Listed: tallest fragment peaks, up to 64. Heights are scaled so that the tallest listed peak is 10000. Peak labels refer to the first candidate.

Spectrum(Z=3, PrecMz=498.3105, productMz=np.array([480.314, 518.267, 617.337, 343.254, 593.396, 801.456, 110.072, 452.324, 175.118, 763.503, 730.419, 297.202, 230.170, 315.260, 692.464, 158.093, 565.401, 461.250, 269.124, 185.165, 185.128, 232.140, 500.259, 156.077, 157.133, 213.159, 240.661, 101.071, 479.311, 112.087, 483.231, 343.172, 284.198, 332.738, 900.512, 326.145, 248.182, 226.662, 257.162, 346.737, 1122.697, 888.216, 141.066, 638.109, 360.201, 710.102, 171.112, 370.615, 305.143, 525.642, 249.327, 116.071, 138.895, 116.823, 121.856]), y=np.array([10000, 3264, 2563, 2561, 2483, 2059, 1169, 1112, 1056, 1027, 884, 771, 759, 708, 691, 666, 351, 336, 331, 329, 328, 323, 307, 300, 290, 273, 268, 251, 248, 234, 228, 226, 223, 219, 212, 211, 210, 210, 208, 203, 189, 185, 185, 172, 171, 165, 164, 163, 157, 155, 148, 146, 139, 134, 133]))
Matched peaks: y1+ +R (175.118); y2+ +G (232.140); y3+ +Q (360.201); y4+ +T (461.250); y5+ +G (518.267); y6+ +V (617.337); y7+ +L (730.419); y8+ +A (801.456); b1+ +[+229.1629]-L (343.254); b2+ +H (480.314); b2++ (240.661); b3+ +L (593.396); b3++ (297.202); b4+ +V (692.464); b4++ (346.737); b5+ +A (763.503); y1-NH3+ (158.093); y3-NH3+ (343.172); y5-H2O+ (500.259); a1+ (315.260); a2+ (452.324); a3+ (565.401); int. AL-CO (157.133); int. VA (171.112); int. AL (185.128); int. LV-CO (185.165); int. LV (213.159); int. LVA (284.198); immonium Q (101.071); immonium H (110.072); immonium R-NH3 (112.087); cleaved tag (230.170)
Top hit: [+229.1629]-LHLVALVGTQGR
Probability: 99%
Lower-ranked matches: none
Monoisotopic mass: 1491.9088 Da | Precursor error: +0.6 ppm | Intensity explained: 89% | Cleavages seen: 11 of 11 | Protein: Epithelial discoidin domain-containing receptor 1 (DDR1, Q08345) | Taxon: Homo sapiens | Observed mass: 1491.910 Da

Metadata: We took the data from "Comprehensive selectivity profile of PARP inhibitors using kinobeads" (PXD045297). The sample was obtained from Homo sapiens. Conditions of this sample: material: lysate mix of HEK293, K-562, HepG2 cells and placenta; method: kinobeads pull-down, TMT labelled. Protease: trypsin.